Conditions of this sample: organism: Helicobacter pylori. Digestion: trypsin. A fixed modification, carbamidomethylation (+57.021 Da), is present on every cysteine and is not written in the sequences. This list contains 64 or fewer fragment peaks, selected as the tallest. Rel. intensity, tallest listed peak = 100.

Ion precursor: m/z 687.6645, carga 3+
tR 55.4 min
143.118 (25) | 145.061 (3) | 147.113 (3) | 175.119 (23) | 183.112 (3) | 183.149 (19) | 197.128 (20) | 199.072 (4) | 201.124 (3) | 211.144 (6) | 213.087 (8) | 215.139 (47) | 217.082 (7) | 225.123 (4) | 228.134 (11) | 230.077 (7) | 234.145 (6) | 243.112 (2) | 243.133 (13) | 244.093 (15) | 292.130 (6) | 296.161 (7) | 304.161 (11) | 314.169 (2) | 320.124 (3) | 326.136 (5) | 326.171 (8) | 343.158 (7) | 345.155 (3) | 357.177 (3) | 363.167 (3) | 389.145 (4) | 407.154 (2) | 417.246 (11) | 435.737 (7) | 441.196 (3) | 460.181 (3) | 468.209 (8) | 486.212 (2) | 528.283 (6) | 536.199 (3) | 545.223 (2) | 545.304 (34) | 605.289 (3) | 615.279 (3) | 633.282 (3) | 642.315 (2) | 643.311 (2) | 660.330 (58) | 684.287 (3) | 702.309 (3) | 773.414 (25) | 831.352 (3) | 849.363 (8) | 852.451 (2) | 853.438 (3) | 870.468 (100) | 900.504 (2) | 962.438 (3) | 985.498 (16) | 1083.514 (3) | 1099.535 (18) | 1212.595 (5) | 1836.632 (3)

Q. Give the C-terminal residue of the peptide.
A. It is arginine (R).

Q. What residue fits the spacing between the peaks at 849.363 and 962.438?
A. Difference 113.075, in line with leucine or isoleucine (L/I) (residue mass 113.084).

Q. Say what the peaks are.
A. 175.119 y1, 183.149 int(PL-28), 199.072 int(SE-18), 211.144 int(PL), 213.087 int(DP), 215.139 a2, 217.082 int(SE), 225.123 b2-18, 228.134 int(LN), 230.077 int(ND), 243.133 b2, 244.093 int(DQ), 292.130 int(GFS), 296.161 b3-18, 304.161 y2, 314.169 b3, 320.124 int(N[+0.9840]GF), 326.171 int(DPL), 343.158 int(LND), 357.177 int(ELN), 407.154 int(N[+0.9840]GFS), 417.246 y3, 435.737 y7(2+), 441.196 int(DPLD), 468.209 b5-18, 486.212 b5, 528.283 y4-17, 545.304 y4, 605.289 a6, 615.279 b6-18, 633.282 b6, 642.315 y5-18, 643.311 y5-17, 660.330 y5, 702.309 b7-18, 773.414 y6, 831.352 b8-18, 849.363 b8, 852.451 y7-18, 853.438 y7-17, 870.468 y7, 962.438 b9, 985.498 y8, 1099.535 y9

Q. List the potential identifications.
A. {"EIAN[+0.9840]GFSELNDPLDQLER": 0.98}

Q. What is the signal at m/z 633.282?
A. m/z 633.282 is labelled b6, which refers to the first 6 residues (EIANGF), charge 1+.

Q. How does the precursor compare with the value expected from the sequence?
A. The error is +0.9 ppm relative to the theoretical m/z of 687.6639.